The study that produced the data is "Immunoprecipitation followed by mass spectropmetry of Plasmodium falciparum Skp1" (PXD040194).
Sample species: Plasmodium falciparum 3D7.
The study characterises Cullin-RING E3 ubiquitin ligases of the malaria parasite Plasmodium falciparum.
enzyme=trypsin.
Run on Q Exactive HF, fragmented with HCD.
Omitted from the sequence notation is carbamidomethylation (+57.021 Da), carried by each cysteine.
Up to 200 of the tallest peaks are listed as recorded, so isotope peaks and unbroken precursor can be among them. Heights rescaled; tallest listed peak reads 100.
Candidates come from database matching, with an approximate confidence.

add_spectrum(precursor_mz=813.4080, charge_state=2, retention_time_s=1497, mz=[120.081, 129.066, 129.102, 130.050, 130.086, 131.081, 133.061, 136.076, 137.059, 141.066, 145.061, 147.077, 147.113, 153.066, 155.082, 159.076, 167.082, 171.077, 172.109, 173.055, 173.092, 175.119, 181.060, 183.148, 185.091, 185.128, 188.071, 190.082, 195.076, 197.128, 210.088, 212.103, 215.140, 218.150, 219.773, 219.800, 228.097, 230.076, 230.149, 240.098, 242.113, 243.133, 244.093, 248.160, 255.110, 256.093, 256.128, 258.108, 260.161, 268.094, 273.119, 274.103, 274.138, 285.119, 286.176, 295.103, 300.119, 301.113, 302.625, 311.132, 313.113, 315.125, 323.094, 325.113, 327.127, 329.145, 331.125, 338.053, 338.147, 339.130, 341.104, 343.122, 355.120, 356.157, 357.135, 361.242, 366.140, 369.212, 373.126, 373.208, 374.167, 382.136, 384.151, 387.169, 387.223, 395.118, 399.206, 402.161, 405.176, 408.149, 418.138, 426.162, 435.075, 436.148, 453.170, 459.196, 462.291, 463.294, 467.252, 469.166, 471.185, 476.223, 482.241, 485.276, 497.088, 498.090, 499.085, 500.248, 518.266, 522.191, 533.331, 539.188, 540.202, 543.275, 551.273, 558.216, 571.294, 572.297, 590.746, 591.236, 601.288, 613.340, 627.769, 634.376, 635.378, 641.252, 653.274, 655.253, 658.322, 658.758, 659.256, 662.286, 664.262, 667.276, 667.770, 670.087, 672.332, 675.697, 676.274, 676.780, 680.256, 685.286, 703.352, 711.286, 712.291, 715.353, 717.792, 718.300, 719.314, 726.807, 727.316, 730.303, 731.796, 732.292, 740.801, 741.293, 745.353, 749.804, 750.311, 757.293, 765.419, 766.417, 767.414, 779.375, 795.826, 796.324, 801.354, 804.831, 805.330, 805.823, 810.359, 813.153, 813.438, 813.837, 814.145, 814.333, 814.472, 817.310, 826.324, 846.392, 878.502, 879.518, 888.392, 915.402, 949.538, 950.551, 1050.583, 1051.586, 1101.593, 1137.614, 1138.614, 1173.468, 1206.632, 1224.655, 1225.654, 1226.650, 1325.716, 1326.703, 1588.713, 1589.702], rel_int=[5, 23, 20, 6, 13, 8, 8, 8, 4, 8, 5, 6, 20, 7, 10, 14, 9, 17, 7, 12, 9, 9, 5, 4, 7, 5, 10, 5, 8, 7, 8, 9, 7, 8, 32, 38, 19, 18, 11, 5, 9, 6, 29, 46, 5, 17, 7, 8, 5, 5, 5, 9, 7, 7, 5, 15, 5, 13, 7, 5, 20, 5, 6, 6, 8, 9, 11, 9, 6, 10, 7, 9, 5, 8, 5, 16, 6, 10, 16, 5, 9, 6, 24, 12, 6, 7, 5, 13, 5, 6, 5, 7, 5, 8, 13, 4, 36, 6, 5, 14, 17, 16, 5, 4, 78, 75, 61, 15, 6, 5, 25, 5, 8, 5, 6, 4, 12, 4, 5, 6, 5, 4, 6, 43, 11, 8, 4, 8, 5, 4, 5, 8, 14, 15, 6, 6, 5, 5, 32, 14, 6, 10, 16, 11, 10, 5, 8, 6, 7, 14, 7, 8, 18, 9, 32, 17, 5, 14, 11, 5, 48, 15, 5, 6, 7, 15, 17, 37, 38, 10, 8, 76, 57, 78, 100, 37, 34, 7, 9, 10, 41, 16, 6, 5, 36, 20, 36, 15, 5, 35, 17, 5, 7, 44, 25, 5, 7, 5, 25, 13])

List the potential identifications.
{"AGDGTSSTALMTATITK": 0.99}

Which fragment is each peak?
765.419 is y7, 248.160 is y2, 1224.655 is y12, 634.376 is y6, 878.502 is y8, 462.291 is y4, 1050.583 is y10, 949.538 is y9, 1137.614 is y11, 244.093 is b3, 1225.654 is y12 M+1, 533.331 is y5, 384.151 is b5-H2O, 129.066 is b2, 147.113 is y1, 129.102 is y1-H2O, 230.076 is internal GDG, 256.093 is internal DGT-H2O, 471.185 is b6-H2O, 1138.614 is y11 M+1, 361.242 is y3, 1051.586 is y10 M+1, 766.417 is y7 M+1, 402.161 is b5, 130.086 is y1-NH3, 301.113 is b4, 331.125 is internal GDGT, 635.378 is y6 M+1, 230.149 is y2-H2O, 374.167 is a5, 274.103 is internal DGT, 730.303 is b9-H2O, 1206.632 is y12-H2O, 256.128 is internal TAT-H2O, 274.138 is internal TAT, 387.223 is internal TATI, 463.294 is y4 M+1, 659.256 is b8-H2O, 767.414 is y7 M+2, 1226.650 is y12 M+2, 273.119 is a4, 286.176 is internal TAL, 373.208 is internal STAL, 558.216 is b7-H2O

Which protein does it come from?
60 kDa chaperonin (PF3D7_1232100, Q8I0V3), residues 151 to 167.

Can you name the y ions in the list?
y1, y2, y3, y4, y5, y6, y7, y8, y9, y10, y11 and y12.

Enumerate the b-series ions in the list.
b2, b3, b4 and b5.